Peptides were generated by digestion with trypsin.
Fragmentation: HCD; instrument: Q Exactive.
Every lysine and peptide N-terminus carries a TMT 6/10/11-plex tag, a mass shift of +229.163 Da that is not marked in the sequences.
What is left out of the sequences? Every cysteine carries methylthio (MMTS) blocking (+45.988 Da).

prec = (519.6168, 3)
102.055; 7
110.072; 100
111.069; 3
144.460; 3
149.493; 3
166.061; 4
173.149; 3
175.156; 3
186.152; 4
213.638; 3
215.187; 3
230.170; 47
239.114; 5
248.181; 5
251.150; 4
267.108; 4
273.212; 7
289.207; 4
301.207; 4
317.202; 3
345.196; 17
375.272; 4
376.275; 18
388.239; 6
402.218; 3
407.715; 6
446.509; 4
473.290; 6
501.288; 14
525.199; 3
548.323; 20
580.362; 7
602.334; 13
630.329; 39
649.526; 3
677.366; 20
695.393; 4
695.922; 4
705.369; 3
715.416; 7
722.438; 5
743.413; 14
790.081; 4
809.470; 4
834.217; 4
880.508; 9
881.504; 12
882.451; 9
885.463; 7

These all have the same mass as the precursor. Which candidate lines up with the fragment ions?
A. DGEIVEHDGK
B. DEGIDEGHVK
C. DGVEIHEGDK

C. Totals of matched b and y ions: 6 for A, 2 for B and 9 for C.

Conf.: confident
Assignments:
H immonium 110.07
tag ion 230.17
b(4) 630.33
y(4) 677.37
y(3) 548.32
y(1) 376.28
b(1) 345.20
b(3) 501.29
b(5) 743.41
a(4) 602.33
E immonium 102.06
a(5) 715.42
y(5)^2 407.72
a(3) 473.29
internal HE-28 239.11
internal HE 267.11
internal IH 251.15
a(1) 317.20
b(2) 402.22